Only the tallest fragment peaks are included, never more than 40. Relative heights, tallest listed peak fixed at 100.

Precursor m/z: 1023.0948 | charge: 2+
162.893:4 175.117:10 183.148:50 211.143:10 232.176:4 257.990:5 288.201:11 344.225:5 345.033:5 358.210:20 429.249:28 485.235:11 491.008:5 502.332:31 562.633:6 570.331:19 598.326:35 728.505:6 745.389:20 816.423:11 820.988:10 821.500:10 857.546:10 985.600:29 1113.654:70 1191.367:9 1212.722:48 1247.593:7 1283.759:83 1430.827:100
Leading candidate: QYLPIFAVQQELLTIIR (confidence 99%)
Molecular formula: C97H157N23O25
Theoretical neutral mass: 2044.1721 Da
Explained intensity: 88%
Cleavages seen: 11 of 16
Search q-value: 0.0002
Protein match: Pre-mRNA-splicing factor ATP-dependent RNA helicase PRP16 (DHX38, Q92620)
Residues: 530-546
Protein's organism: Homo sapiens
Observed mass: 2044.175 Da
Residues the ladder does not order: Q1-L3, P4-I5, T14-I15
Identified fragments:
175.117	y1+
288.201	y2+
502.332	y4+
728.505	y6+
857.546	y7+
985.600	y8+
1113.654	y9+
1212.722	y10+
1283.759	y11+
1430.827	y12+
820.988	y14++
485.235	b4-NH3+
598.326	b5-NH3+
745.389	b6-NH3+
816.423	b7-NH3+
183.148	internal-LP-CO
211.143	internal-LP
358.210	internal-PIF
429.249	internal-PIFA

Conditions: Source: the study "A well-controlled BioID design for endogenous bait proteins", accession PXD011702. The sample originates from Homo sapiens. The sample: strain: HCT116; material: cells; treatment: doxorubicin and biotin; dose: doxorubicin 1 µM; biotin 50 µM; time: 24 h; medium: McCoy's 5A with dialyzed FBS; extract: streptavidin enrichment of biotinylated proteins. Protease used: trypsin. Measurements were performed with Q Exactive as the instrument. Note that fragments of known charge are reported as if singly charged.